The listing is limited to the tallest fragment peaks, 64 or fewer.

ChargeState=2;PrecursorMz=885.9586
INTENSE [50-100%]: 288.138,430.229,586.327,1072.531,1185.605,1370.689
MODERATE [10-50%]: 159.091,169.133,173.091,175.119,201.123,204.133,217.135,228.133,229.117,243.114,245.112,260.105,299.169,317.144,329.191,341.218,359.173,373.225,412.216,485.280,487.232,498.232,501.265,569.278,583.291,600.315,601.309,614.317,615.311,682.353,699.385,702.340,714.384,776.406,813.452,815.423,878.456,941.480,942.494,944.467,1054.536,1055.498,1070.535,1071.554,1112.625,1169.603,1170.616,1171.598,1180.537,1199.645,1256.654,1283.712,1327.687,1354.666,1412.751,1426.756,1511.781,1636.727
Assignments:
| m/z | ion |
|---|---|
| 204.133 | y2 +GK |
| 430.229 | y4 +PE |
| 501.265 | y5 +A |
| 615.311 | y6 +N |
| 702.340 | y7 +S |
| 815.423 | y8 +L |
| 944.467 | y9 +E |
| 1072.531 | y10 +Q |
| 1185.605 | y11 +L |
| 1256.654 | y12 +A |
| 1370.689 | y13 +N |
| 288.138 | b3 +VGM |
| 699.385 | b7 |
| 412.216 | y4-H2O |
| 1055.498 | y10-NH3 |
| 498.232 | b5-NH3 |
| 569.278 | b6-NH3 |
| 682.353 | b7-NH3 |
| 201.123 | int. LS |
| 228.133 | int. IN |
| 299.169 | int. INA |
| 359.173 | int. MIN |
Proposed peptide: VGMINALQELSNAPEGK
Probability: 0.99
Other possibilities: none close
PTMs: none
Precursor error: +2.5 ppm
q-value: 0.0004
Measured neutral mass: 1769.903 Da
Order not fixed by the main ion series: V1-M3, P14-E15, G16-K17

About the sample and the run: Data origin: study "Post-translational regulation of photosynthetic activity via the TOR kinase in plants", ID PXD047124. Sample: Nicotiana benthamiana. Experimental condition: material: leaf; treatment: AZD-8055 (TOR inhibitor); dose: 10 µM. The sample was digested using trypsin. Mass spectrometer: Q Exactive. Fragmentation method: HCD.